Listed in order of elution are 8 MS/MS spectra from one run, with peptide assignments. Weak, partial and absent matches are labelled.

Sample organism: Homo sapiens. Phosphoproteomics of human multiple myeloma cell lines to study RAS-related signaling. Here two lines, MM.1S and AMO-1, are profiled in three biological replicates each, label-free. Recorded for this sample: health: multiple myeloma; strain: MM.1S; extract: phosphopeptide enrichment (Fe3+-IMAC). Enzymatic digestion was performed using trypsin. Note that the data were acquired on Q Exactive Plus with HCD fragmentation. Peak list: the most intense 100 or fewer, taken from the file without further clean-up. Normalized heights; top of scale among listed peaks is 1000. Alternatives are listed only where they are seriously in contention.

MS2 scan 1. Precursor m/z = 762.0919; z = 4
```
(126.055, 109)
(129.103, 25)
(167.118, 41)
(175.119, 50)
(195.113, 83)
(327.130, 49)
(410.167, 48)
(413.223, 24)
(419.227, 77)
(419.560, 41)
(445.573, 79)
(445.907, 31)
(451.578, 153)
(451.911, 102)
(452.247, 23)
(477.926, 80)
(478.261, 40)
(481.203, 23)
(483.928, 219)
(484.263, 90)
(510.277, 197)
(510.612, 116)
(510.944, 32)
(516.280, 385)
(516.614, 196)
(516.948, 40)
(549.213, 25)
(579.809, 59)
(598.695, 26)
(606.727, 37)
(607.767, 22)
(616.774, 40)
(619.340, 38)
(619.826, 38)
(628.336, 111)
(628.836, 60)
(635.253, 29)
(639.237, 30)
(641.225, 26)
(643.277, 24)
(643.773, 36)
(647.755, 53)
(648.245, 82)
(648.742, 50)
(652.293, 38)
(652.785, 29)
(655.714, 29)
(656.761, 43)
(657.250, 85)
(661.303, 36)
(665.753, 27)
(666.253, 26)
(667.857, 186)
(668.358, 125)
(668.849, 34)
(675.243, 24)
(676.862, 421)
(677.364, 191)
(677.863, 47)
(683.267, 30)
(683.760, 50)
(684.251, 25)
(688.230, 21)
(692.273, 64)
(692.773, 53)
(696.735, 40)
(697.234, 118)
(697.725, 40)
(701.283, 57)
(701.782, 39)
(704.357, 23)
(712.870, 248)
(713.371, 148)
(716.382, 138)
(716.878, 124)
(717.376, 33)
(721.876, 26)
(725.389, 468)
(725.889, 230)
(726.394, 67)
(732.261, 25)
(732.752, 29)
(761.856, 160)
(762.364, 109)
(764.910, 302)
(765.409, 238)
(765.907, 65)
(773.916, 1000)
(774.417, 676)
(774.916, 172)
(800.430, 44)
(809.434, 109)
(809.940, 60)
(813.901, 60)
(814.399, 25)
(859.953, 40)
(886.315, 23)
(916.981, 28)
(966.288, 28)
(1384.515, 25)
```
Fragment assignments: [(175.12, "y(1) +R"), (579.81, "y(10)++"), (628.34, "y(11)++ +P"), (419.23, "y(11)+++"), (676.86, "y(12)++ +P"), (451.58, "y(12)+++"), (725.39, "y(13)++ +P"), (483.93, "y(13)+++"), (773.92, "y(14)++ +P"), (516.28, "y(14)+++"), (809.43, "y(15)++ +A"), (859.95, "y(16)++ +T"), (916.98, "y(17)++ +N"), (619.83, "y(11)-NH3++"), (667.86, "y(12)-H2O++"), (716.38, "y(13)-H2O++"), (764.91, "y(14)-H2O++"), (800.43, "y(15)-H2O++"), (598.70, "b(10)-NH3++"), (655.71, "b(11)-NH3++"), (701.28, "b(13)-H3PO4++"), (167.12, "int(PP-CO)"), (195.11, "int(PP)"), (327.13, "int(PDN)"), (419.56, "y(11)+++ iso1"), (451.91, "y(12)+++ iso1"), (452.25, "y(12)+++ iso2"), (484.26, "y(13)+++ iso1"), (516.61, "y(14)+++ iso1"), (516.95, "y(14)+++ iso2"), (628.84, "y(11)++ iso1"), (668.36, "y(12)-H2O++ iso1"), (677.36, "y(12)++ iso1"), (677.86, "y(12)++ iso2"), (701.78, "b(13)-H3PO4++ iso1"), (716.88, "y(13)-H2O++ iso1"), (717.38, "y(13)-H2O++ iso2"), (725.89, "y(13)++ iso1"), (726.39, "y(13)++ iso2"), (765.41, "y(14)-H2O++ iso1"), (765.91, "y(14)-H2O++ iso2"), (774.42, "y(14)++ iso1"), (774.92, "y(14)++ iso2"), (809.94, "y(15)++ iso1")]
Matches:
1. QRS(+79.97)HSGTS(+79.97)PDNTAPPPPPPRPQPSHSR	low
2. QRSHS(+79.97)GTS(+79.97)PDNTAPPPPPPRPQPSHSR	very low
3. QRS(+79.97)HS(+79.97)GTSPDNTAPPPPPPRPQPSHSR	very low
4. QRS(+79.97)HSGT(+79.97)SPDNTAPPPPPPRPQPSHSR	very low

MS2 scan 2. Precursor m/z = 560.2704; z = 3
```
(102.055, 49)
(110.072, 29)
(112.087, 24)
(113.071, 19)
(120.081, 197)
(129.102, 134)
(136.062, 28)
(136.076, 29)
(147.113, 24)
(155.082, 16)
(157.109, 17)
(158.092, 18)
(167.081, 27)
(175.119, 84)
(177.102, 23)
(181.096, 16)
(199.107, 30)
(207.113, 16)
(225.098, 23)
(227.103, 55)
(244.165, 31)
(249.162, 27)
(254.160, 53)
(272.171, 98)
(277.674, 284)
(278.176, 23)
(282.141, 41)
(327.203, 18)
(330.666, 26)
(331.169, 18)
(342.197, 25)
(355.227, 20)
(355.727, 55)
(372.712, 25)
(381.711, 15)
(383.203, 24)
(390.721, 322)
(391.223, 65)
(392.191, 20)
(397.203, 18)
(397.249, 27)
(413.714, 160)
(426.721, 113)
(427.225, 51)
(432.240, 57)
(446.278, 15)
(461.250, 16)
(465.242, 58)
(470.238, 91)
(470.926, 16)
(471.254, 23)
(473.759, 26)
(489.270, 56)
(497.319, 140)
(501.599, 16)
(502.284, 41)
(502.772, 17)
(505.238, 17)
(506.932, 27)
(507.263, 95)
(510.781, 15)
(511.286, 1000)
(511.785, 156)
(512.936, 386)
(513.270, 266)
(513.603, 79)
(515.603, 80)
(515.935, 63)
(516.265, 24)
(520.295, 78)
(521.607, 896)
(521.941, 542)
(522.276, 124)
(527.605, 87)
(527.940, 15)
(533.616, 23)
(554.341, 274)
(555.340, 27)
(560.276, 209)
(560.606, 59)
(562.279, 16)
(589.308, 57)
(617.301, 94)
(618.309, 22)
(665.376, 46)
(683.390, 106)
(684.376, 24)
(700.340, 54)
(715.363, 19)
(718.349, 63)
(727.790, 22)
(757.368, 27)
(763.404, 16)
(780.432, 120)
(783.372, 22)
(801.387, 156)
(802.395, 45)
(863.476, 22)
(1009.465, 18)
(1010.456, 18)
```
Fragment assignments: [(175.12, "y(1) +R"), (272.17, "y(2) +P"), (497.32, "y(4) +PK"), (249.16, "y(4)++"), (554.34, "y(5) +G"), (277.67, "y(5)++"), (683.39, "y(6) +E"), (342.20, "y(6)++"), (780.43, "y(7) +P"), (390.72, "y(7)++"), (254.16, "b(2) +RP"), (383.20, "b(3) +E"), (470.24, "b(4) +S"), (617.30, "b(5) +F"), (718.35, "b(6) +T"), (157.11, "y(1)-H2O"), (158.09, "y(1)-NH3"), (665.38, "y(6)-H2O"), (763.40, "y(7)-NH3"), (381.71, "y(7)-H2O++"), (863.48, "y(8)-H3PO4"), (432.24, "y(8)-H3PO4++"), (700.34, "b(6)-H2O"), (801.39, "b(7)-H3PO4"), (589.31, "a(5)"), (527.61, "prec-H3PO4+++"), (102.06, "imm(E)"), (112.09, "imm(R-NH3)"), (120.08, "imm(F)"), (278.18, "y(5)++ iso1"), (391.22, "y(7)++ iso1"), (527.94, "prec-H3PO4+++ iso1"), (555.34, "y(5) iso1"), (618.31, "b(5) iso1"), (802.40, "b(7)-H3PO4 iso1")]
Matches:
1. RPESFTT(+79.97)PEGPKPR	high

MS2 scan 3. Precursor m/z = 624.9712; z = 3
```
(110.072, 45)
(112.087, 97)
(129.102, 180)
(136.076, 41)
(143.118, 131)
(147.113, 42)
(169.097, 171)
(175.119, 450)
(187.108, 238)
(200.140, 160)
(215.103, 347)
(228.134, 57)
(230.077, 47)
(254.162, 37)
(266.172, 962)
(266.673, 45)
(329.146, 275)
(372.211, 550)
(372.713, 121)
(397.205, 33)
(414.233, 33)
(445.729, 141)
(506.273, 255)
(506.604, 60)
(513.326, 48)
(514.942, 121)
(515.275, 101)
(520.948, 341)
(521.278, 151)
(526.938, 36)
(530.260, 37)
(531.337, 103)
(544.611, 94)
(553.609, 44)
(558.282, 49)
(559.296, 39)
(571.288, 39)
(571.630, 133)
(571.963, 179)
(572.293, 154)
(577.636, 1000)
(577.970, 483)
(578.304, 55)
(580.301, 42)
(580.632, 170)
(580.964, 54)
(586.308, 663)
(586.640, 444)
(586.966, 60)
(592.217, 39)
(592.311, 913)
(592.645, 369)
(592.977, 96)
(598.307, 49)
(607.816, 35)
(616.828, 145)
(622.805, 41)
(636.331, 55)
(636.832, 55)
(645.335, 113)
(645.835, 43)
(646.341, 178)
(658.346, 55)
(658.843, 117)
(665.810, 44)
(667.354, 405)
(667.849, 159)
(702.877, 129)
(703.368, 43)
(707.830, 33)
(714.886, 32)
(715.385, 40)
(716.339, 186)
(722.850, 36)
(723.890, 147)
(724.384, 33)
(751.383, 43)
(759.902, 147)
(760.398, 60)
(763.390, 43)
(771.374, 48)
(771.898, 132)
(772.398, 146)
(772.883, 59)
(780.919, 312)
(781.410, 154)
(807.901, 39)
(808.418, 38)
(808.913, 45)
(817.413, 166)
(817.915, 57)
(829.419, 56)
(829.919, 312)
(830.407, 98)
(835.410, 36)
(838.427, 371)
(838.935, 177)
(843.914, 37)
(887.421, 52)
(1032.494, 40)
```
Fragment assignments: [(175.12, "y(1) +R"), (531.34, "y(4) +SLR"), (266.17, "y(4)++"), (372.21, "y(6)++ +PD"), (665.81, "y(10)++"), (716.34, "y(11)++ +T"), (772.88, "y(12)++ +L"), (553.61, "y(13)+++ +N"), (887.42, "y(14)++ +D"), (215.10, "b(2) +VD"), (329.15, "b(3) +N"), (513.33, "y(4)-H2O"), (616.83, "y(10)-H3PO4++"), (667.35, "y(11)-H3PO4++"), (707.83, "y(11)-NH3++"), (723.89, "y(12)-H3PO4++"), (780.92, "y(13)-H3PO4++"), (838.43, "y(14)-H3PO4++"), (622.81, "b(11)-H3PO4++"), (722.85, "b(13)-H3PO4++"), (187.11, "a(2)"), (592.31, "prec-H3PO4+++"), (200.14, "int(NL-CO)"), (228.13, "int(NL)"), (230.08, "int(DN)"), (112.09, "imm(R-NH3)"), (136.08, "imm(Y)"), (266.67, "y(4)++ iso1"), (372.71, "y(6)++ iso1"), (592.65, "prec-H3PO4+++ iso1"), (592.98, "prec-H3PO4+++ iso2"), (838.94, "y(14)-H3PO4++ iso1")]
Matches:
1. VDNLTYRTS(+79.97)PDSLRR	fairly high
2. VDNLTYRT(+79.97)SPDSLRR	very low

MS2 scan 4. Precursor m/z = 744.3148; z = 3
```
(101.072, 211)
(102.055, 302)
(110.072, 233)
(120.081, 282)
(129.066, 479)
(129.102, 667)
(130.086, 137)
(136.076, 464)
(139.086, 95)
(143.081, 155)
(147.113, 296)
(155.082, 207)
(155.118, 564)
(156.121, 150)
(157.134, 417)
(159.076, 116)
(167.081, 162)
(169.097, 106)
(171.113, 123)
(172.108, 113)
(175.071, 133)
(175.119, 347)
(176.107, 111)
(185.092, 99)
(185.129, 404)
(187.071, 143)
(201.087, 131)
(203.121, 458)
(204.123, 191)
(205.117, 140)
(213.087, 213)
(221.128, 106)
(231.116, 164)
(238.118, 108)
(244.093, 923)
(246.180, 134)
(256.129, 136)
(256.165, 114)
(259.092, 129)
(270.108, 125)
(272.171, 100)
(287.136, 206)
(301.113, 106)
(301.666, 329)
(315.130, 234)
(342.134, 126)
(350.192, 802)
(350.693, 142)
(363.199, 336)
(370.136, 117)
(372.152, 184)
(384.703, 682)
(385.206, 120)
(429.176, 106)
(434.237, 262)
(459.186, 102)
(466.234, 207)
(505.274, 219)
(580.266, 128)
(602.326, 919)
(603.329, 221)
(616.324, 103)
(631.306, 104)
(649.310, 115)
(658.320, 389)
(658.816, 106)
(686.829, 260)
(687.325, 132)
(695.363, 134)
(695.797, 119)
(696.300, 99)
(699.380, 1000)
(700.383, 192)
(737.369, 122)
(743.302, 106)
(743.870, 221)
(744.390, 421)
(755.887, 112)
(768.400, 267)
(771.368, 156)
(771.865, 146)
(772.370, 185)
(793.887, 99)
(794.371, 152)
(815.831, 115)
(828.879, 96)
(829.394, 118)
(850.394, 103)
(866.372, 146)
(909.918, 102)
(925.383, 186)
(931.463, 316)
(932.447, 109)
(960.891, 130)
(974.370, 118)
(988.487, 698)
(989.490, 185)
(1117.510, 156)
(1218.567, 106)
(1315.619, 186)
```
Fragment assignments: [(175.12, "y(1) +R"), (363.20, "y(3) +ST"), (434.24, "y(4) +A"), (505.27, "y(5) +A"), (602.33, "y(6) +P"), (301.67, "y(6)++"), (699.38, "y(7) +P"), (350.19, "y(7)++"), (866.37, "y(8) +S(+79.97)"), (129.07, "b(2) +GA"), (244.09, "b(3) +D"), (315.13, "b(4) +A"), (372.15, "b(5) +G"), (459.19, "b(6) +S"), (768.40, "y(8)-H3PO4"), (384.70, "y(8)-H3PO4++"), (931.46, "y(9)-H3PO4"), (466.23, "y(9)-H3PO4++"), (988.49, "y(10)-H3PO4"), (1218.57, "y(12)-H3PO4"), (1315.62, "y(13)-H3PO4"), (658.32, "y(13)-H3PO4++"), (686.83, "y(14)-H3PO4++"), (794.37, "y(17)-H3PO4++"), (909.92, "y(20)-H3PO4++"), (101.07, "a(2)"), (287.14, "a(4)"), (143.08, "int(AA)"), (155.08, "int(GP)"), (159.08, "int(GT)"), (169.10, "int(PA)"), (175.07, "int(SS)"), (187.07, "int(AD)"), (238.12, "int(TGP-H2O)"), (256.13, "int(TGP)"), (102.06, "imm(E)"), (136.08, "imm(Y)"), (350.69, "y(7)++ iso1"), (385.21, "y(8)-H3PO4++ iso1"), (603.33, "y(6) iso1"), (658.82, "y(13)-H3PO4++ iso1"), (687.33, "y(14)-H3PO4++ iso1"), (700.38, "y(7) iso1"), (989.49, "y(10)-H3PO4 iso1")]
Matches:
1. GADAGSSGGTGPTEGYS(+79.97)PPAASTR	high

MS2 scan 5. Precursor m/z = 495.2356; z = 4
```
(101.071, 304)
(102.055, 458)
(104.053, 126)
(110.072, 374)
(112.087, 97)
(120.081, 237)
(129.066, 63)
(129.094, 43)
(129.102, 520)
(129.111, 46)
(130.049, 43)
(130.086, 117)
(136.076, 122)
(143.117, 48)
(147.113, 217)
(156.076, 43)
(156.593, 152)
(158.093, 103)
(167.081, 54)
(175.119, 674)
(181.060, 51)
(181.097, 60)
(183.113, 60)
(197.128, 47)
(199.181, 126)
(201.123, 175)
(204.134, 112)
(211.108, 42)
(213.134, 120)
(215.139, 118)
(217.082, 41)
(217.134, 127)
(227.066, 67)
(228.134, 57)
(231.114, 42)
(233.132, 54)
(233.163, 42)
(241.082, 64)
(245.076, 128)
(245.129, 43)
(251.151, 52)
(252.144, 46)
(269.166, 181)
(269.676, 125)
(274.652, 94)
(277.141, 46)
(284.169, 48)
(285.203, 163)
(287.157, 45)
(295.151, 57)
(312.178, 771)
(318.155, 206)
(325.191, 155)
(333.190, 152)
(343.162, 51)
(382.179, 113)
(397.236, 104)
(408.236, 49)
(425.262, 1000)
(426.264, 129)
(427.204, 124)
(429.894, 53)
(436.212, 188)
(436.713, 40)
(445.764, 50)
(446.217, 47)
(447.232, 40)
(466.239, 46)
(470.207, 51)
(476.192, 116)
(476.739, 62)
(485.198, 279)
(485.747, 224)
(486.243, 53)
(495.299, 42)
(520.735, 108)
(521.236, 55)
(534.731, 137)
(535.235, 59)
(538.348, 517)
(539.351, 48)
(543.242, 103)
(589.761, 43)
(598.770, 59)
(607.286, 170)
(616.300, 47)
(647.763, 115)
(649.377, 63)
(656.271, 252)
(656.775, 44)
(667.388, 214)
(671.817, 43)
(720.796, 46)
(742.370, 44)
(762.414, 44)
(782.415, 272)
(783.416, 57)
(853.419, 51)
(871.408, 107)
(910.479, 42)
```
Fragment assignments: [(175.12, "y(1) +R"), (312.18, "y(2) +H"), (156.59, "y(2)++"), (425.26, "y(3) +I"), (213.13, "y(3)++"), (538.35, "y(4) +L"), (269.68, "y(4)++"), (667.39, "y(5) +E"), (782.42, "y(6) +D"), (910.48, "y(7) +Q"), (285.20, "b(2) +RK"), (485.20, "b(7)++"), (534.73, "b(8)++ +V"), (656.27, "b(10)++ +QD"), (720.80, "b(11)++ +E"), (158.09, "y(1)-NH3"), (295.15, "y(2)-NH3"), (408.24, "y(3)-NH3"), (649.38, "y(5)-H2O"), (325.19, "y(5)-H2O++"), (447.23, "y(7)-NH3++"), (742.37, "b(6)-H3PO4"), (871.41, "b(7)-H3PO4"), (436.21, "b(7)-H3PO4++"), (476.19, "b(7)-H2O++"), (485.75, "b(8)-H3PO4++"), (589.76, "b(9)-H2O++"), (607.29, "b(10)-H3PO4++"), (647.76, "b(10)-NH3++"), (853.42, "b(14)-H3PO4++"), (129.11, "a(1)"), (217.08, "int(DE-CO)"), (227.07, "int(DE-H2O)"), (228.13, "int(VQ)"), (245.08, "int(DE)"), (251.15, "int(IH)"), (343.16, "int(VQD)"), (101.07, "imm(Q)"), (102.06, "imm(E)"), (104.05, "imm(M)"), (110.07, "imm(H)"), (112.09, "imm(R-NH3)"), (426.26, "y(3) iso1"), (436.71, "b(7)-H3PO4++ iso1"), (535.24, "b(8)++ iso1"), (539.35, "y(4) iso1"), (656.78, "b(10)++ iso1"), (783.42, "y(6) iso1")]
Matches:
1. RKS(+79.97)QMEEVQDELIHR	high

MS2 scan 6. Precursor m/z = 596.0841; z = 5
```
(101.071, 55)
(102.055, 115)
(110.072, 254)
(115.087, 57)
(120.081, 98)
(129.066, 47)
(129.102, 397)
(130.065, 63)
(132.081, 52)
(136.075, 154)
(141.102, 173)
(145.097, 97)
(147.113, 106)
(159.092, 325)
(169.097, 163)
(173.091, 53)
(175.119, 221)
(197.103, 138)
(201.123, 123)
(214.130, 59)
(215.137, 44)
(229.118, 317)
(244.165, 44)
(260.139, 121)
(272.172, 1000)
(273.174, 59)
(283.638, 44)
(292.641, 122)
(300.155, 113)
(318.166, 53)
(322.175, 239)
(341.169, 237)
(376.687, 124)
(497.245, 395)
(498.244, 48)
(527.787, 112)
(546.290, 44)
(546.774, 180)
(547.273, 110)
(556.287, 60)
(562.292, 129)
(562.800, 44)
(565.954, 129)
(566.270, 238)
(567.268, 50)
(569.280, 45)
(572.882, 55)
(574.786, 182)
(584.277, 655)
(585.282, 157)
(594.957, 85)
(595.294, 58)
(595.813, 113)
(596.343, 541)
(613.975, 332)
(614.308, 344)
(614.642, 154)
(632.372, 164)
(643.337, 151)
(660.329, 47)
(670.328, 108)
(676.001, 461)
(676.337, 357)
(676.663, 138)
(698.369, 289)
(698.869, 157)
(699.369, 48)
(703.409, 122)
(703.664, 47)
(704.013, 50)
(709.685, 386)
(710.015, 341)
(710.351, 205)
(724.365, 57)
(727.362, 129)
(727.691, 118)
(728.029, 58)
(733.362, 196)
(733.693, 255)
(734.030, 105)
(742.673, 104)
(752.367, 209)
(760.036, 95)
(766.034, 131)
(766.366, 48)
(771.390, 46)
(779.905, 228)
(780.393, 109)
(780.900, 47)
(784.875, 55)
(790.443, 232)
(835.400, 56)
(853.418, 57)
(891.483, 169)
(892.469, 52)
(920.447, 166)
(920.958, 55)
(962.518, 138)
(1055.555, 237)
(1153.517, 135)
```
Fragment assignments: [(175.12, "y(1) +R"), (272.17, "y(2) +P"), (527.79, "y(9)++"), (766.03, "y(20)+++"), (214.13, "b(2) +GR"), (497.25, "b(5) +PAD"), (584.28, "b(6) +S"), (292.64, "b(6)++"), (341.17, "b(7)++ +P"), (752.37, "b(8) +A"), (376.69, "b(8)++"), (853.42, "b(9) +T"), (562.29, "y(10)-H3PO4++"), (698.37, "y(13)-H3PO4++"), (779.91, "y(14)-H3PO4++"), (920.45, "y(17)-H3PO4++"), (197.10, "b(2)-NH3"), (566.27, "b(6)-H2O"), (283.64, "b(6)-H2O++"), (835.40, "b(9)-H2O"), (141.10, "int(PA-CO)"), (145.10, "int(AT-CO)"), (169.10, "int(PA)"), (173.09, "int(AT)"), (102.06, "imm(E)"), (110.07, "imm(H)"), (136.08, "imm(Y)"), (159.09, "imm(W)"), (273.17, "y(2) iso1"), (498.24, "b(5) iso1"), (567.27, "b(6)-H2O iso1"), (585.28, "b(6) iso1"), (698.87, "y(13)-H3PO4++ iso1"), (699.37, "y(13)-H3PO4++ iso2"), (766.37, "y(20)+++ iso1")]
Matches:
1. GRPADSPATWGSHYGSKS(+79.97)TERLPGEPR	low
2. GRPADSPATWGSHYGS(+79.97)KSTERLPGEPR	low
Apparently also in the isolation window: IDATSASVLASR, charge 2, m/z 595.82; its peaks: b(2) 229.12, b(3) 300.16, y(6) 632.37, y(7) 703.41, y(8) 790.44, y(9) 891.48

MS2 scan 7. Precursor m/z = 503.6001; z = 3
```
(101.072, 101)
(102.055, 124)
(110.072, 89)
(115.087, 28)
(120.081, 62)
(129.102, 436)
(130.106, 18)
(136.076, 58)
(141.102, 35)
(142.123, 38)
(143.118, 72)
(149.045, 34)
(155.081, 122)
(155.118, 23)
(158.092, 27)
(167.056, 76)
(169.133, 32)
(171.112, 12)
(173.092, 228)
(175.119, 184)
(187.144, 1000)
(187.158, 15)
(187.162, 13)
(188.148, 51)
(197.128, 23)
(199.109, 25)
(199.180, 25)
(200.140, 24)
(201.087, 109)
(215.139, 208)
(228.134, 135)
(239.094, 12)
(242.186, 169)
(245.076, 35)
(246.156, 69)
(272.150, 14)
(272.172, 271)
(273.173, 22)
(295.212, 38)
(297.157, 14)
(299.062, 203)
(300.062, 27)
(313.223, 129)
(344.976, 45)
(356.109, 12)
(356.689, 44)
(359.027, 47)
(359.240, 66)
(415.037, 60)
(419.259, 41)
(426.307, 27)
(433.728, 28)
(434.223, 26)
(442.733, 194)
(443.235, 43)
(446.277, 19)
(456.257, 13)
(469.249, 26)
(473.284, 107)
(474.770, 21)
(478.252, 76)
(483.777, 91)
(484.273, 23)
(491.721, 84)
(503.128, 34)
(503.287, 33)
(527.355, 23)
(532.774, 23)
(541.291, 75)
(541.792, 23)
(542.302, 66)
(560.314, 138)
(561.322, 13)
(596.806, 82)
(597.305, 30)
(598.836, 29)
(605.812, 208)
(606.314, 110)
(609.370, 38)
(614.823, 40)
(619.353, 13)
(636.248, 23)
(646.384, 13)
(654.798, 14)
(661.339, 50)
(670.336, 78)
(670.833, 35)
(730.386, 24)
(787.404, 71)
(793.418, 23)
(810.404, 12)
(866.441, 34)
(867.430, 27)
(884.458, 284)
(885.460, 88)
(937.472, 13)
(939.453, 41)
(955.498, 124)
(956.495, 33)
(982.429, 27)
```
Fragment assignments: [(175.12, "y(1) +R"), (246.16, "y(2) +A"), (359.24, "y(3) +L"), (473.28, "y(4) +N"), (560.31, "y(5) +S"), (982.43, "y(9)"), (491.72, "y(9)++"), (215.14, "b(2) +TL"), (527.36, "b(5) +LKA"), (158.09, "y(1)-NH3"), (456.26, "y(4)-NH3"), (542.30, "y(5)-H2O"), (272.15, "y(5)-NH3++"), (730.39, "y(7)-H3PO4"), (787.40, "y(8)-H3PO4"), (884.46, "y(9)-H3PO4"), (442.73, "y(9)-H3PO4++"), (955.50, "y(10)-H3PO4"), (478.25, "y(10)-H3PO4++"), (598.84, "y(12)-H3PO4++"), (197.13, "b(2)-H2O"), (187.14, "a(2)"), (155.08, "int(PG)"), (200.14, "int(KA)"), (228.13, "int(NL)"), (242.19, "int(LK)"), (313.22, "int(LKA)"), (426.31, "int(LLKA)"), (188.15, "a(2) iso1"), (443.24, "y(9)-H3PO4++ iso1"), (561.32, "y(5) iso1"), (885.46, "y(9)-H3PO4 iso1"), (956.50, "y(10)-H3PO4 iso1")]
Matches:
1. TLLKAPGS(+79.97)TSNLAR	fairly high
2. TLLKAPGST(+79.97)SNLAR	very low

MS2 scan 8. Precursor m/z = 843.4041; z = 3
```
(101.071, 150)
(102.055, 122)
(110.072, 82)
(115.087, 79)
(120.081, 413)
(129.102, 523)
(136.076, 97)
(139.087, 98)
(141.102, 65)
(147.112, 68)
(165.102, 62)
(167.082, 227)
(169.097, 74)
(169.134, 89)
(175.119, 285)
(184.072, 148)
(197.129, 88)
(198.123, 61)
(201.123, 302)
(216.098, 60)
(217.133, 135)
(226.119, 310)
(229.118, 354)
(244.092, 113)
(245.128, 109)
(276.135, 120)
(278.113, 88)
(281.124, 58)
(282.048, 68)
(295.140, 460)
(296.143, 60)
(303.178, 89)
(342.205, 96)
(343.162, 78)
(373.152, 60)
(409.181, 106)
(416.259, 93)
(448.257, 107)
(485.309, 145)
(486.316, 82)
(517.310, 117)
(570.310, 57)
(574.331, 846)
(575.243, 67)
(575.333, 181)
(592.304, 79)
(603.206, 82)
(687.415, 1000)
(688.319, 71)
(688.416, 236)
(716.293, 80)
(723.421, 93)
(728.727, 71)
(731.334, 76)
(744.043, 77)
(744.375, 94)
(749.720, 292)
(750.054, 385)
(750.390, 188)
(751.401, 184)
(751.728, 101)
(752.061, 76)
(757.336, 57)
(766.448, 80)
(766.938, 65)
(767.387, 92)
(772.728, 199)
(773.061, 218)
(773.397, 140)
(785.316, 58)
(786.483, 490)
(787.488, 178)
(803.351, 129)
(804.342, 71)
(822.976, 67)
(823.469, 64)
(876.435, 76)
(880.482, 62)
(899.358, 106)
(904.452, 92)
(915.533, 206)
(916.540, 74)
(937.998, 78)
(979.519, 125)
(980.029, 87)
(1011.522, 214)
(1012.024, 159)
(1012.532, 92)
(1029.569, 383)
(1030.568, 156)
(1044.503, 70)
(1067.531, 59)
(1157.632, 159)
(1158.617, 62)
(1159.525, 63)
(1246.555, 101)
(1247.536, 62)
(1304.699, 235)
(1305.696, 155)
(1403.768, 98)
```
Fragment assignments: [(175.12, "y(1) +R"), (303.18, "y(2) +Q"), (416.26, "y(3) +L"), (517.31, "y(4) +T"), (574.33, "y(5) +G"), (687.42, "y(6) +L"), (786.48, "y(7) +V"), (915.53, "y(8) +E"), (1029.57, "y(9) +N"), (1157.63, "y(10) +Q"), (1304.70, "y(11) +F"), (1403.77, "y(12) +V"), (822.98, "y(14)++ +IK"), (880.48, "y(15)++ +D"), (938.00, "y(16)++ +D"), (1011.52, "y(17)++ +M(+15.99)"), (749.72, "y(19)+++ +PQ"), (282.05, "b(3) +GGS(+79.97)"), (570.31, "y(10)-H2O++"), (979.52, "y(17)-CH4SO++"), (184.07, "b(3)-H3PO4"), (281.12, "b(4)-H3PO4"), (409.18, "b(5)-H3PO4"), (899.36, "b(9)-H3PO4"), (198.12, "int(PQ-CO)"), (201.12, "int(DI-CO)"), (216.10, "int(NE-CO)"), (226.12, "int(PQ)"), (229.12, "int(DI)"), (244.09, "int(NE)"), (276.14, "int(FQ)"), (342.21, "int(EVL)"), (343.16, "int(NEV)"), (373.15, "int(PQM(+15.99))"), (603.21, "int(PQM(+15.99)DD)"), (716.29, "int(PQM(+15.99)DDI)"), (101.07, "imm(Q)"), (102.06, "imm(E)"), (120.08, "imm(F)"), (575.33, "y(5) iso1"), (688.42, "y(6) iso1"), (750.05, "y(19)+++ iso1"), (750.39, "y(19)+++ iso2"), (787.49, "y(7) iso1"), (916.54, "y(8) iso1"), (980.03, "y(17)-CH4SO++ iso1"), (1012.02, "y(17)++ iso1"), (1012.53, "y(17)++ iso2"), (1030.57, "y(9) iso1"), (1305.70, "y(11) iso1")]
Matches:
1. GGS(+79.97)PQM(+15.99)DDIKVFQNEVLGTLQR	high